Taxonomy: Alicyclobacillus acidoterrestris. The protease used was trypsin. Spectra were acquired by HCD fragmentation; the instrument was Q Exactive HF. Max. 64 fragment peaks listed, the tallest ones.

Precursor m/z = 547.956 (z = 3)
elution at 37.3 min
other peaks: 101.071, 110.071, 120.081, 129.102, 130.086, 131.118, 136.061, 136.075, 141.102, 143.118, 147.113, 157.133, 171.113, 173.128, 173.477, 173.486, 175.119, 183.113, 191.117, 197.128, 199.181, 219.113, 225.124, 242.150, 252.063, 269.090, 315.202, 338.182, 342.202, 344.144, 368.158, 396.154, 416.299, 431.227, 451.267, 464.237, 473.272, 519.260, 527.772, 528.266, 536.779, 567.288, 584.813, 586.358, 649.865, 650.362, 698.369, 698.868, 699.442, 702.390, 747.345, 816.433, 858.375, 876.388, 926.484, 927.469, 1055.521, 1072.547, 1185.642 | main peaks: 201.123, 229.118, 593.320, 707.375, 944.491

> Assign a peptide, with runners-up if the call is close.
1. DLDLLQQNGNDRLK (prob. 99%)

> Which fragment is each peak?
101.071: imm Q
129.102: y(1)-H2O
130.086: y(1)-NH3
147.113: y(1)
201.123: a(2)
229.118: b(2)
242.150: internal LQ
342.202: internal LDL
344.144: b(3)
416.299: y(3)
464.237: y(8)-NH3²⁺
527.772: y(9)-H2O²⁺
528.266: y(9)-NH3²⁺
536.779: y(9)²⁺
584.813: y(10)-NH3²⁺
593.320: y(10)²⁺
649.865: y(11)²⁺
650.362: y(11)²⁺ isotope
698.369: b(6)
698.868: y(12)-NH3²⁺
702.390: y(6)
707.375: y(12)²⁺
816.433: y(7)
926.484: y(8)-H2O
927.469: y(8)-NH3
944.491: y(8)
1055.521: y(9)-NH3
1072.547: y(9)
1185.642: y(10)

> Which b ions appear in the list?
b2, b3 and b6.

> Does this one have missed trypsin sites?
Total missed: 1 (after R12).

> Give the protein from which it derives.
AIPR family protein (K1I37_00380, T0D786), residues 96 to 109.

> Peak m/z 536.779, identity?
What appears at m/z 536.779 is y(9)²⁺, namely the last 9 residues (QQNGNDRLK), charge 2+.